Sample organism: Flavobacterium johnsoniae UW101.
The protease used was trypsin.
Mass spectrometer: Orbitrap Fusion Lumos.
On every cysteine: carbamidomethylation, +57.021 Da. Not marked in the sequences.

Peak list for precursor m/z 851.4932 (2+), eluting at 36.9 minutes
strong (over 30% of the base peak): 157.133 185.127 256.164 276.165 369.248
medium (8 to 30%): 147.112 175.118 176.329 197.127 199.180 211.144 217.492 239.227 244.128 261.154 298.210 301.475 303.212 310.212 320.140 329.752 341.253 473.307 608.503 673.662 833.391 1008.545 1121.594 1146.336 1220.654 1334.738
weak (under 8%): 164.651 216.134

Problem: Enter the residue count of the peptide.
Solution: 16 residues long.

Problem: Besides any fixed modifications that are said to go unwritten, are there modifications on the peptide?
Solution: Negative.

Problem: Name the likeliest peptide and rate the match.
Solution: AIALIVNGFSKDVLNK (confidence 99%)

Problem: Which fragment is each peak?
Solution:
147.112	y1
157.133	a2
185.127	b2
216.134	internal-SK
244.128	y2-NH3
256.164	b3
261.154	y2
298.210	internal-IAL
341.253	a4
369.248	b4
473.307	y4
1121.594	y10
1220.654	y11